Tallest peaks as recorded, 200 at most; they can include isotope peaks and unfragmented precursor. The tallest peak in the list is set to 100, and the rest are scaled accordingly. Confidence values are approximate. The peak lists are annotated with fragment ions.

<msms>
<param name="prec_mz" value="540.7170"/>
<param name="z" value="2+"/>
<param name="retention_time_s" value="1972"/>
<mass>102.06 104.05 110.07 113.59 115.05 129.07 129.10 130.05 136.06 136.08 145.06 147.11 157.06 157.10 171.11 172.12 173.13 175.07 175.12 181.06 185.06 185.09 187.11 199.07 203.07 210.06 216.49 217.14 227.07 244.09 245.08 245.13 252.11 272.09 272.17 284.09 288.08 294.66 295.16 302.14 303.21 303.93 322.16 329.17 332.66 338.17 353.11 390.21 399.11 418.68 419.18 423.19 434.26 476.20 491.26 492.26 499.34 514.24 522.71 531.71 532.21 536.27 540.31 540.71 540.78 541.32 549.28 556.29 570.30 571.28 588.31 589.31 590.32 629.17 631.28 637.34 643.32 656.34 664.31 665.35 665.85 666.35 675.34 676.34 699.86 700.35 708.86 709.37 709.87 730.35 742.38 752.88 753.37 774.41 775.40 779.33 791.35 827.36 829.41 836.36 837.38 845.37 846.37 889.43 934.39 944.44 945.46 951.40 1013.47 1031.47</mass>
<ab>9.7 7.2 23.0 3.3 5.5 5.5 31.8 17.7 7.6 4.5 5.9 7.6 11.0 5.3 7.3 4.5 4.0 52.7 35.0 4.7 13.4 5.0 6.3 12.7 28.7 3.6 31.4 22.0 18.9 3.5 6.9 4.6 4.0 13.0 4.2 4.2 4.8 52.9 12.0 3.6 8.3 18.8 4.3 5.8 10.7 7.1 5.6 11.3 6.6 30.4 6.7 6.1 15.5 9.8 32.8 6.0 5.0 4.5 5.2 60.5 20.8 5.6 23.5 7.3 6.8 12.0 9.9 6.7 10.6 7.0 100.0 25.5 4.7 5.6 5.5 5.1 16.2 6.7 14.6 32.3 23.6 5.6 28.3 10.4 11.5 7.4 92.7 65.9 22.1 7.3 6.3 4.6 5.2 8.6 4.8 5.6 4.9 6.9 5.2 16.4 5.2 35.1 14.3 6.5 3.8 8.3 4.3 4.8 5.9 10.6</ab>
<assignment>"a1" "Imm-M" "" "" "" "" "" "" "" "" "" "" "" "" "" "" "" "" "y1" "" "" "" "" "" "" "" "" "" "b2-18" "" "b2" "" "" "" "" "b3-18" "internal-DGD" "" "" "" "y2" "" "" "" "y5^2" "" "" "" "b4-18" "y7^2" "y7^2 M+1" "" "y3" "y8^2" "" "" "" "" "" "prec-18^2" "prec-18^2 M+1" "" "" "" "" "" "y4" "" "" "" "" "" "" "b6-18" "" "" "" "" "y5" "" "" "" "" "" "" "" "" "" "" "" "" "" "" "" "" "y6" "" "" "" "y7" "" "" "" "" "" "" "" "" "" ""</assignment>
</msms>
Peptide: EDGDDDMKR (0.99)
Molecular formula: C40H65N13O20S | Calculated monoisotopic mass: 1079.4190 Da | Mass error: +0.5 ppm | Share of listed intensity explained: 20% | Backbone bonds with an ion: 8 of 8 | Measured neutral mass: 1079.419 Da | Residues the ladder does not order: none

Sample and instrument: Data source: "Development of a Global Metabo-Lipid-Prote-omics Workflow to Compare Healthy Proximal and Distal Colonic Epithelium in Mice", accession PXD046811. The sample comes from Mus musculus. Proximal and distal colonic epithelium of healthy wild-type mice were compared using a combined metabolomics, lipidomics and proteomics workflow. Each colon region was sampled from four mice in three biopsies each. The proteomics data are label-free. Sample conditions: genotype: wild type; health: healthy. The proteins were cleaved with trypsin. Instrument: Q Exactive HF-X (fragmentation by HCD).